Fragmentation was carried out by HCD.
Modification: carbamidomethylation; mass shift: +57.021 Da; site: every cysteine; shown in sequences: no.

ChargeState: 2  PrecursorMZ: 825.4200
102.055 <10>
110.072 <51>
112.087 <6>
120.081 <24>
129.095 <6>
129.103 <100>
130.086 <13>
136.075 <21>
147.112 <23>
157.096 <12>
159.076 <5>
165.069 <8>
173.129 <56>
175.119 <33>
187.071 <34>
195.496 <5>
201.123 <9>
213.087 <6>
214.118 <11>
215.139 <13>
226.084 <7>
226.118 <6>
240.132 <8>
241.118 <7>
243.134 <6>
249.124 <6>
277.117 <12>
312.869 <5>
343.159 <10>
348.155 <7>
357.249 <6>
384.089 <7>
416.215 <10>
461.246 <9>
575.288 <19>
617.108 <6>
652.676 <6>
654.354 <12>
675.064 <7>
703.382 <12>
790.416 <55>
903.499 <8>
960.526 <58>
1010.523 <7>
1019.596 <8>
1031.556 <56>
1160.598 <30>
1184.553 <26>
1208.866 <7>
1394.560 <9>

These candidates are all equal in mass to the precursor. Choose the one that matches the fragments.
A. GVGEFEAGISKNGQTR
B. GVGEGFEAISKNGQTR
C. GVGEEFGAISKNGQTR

Select A (GVGEFEAGISKNGQTR). Matched fragment ions of the b and y series: 12 for A, 9 for B and 10 for C.

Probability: 0.99
Ion assignments:
mz,ion
175.119,y1
461.246,y4
575.288,y5
703.382,y6
790.416,y7
903.499,y8
960.526,y9
1031.556,y10
1160.598,y11
157.096,b2
214.118,b3
343.159,b4
129.103,a2
159.076,GE-CO internal
173.129,IS-CO internal
187.071,GE internal
201.123,IS internal
249.124,EF-CO internal
277.117,EF internal
348.155,FEA internal
102.055,Imm-E
112.087,Imm-R-NH3
120.081,Imm-F